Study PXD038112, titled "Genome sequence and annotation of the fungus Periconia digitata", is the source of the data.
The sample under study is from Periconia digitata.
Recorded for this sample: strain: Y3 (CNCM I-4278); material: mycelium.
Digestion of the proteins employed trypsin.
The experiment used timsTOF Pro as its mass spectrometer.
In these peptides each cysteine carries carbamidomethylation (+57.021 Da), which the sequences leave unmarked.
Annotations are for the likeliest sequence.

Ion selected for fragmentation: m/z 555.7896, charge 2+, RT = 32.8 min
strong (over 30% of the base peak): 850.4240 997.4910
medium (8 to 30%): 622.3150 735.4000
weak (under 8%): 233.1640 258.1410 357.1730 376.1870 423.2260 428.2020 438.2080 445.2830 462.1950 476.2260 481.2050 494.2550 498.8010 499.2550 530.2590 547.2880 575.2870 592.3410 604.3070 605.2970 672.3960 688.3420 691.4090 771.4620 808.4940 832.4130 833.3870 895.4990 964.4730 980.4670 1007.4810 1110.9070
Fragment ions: 423.2260 = y3 +FEK, 494.2550 = y4 +A, 622.3150 = y5 +Q, 735.4000 = y6 +I, 850.4240 = y7 +D, 997.4910 = y8 +F, 499.2550 = y8^2+, 376.1870 = b3 +IFD, 964.4730 = b8, 258.1410 = y2-H2O, 604.3070 = y5-H2O, 605.2970 = y5-NH3, 832.4130 = y7-H2O, 980.4670 = y8-NH3, 233.1640 = a2, 547.2880 = precursor-NH3^2+, 357.1730 = int DIQ
Top hit: IFDIQAFEK
Match confidence: confident
Modified residues: none; Chemical formula: C53H79N11O15; Calculated mass: 1109.5757 Da; Mass error: -10.0 ppm; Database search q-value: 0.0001; From protein: Ribosomal protein L22e (PDIGIT_LOCUS2959, A0A9W4XFG2); Position in protein: 31-39; Measured neutral mass: 1109.565 Da; Order taken from the database: F7-E8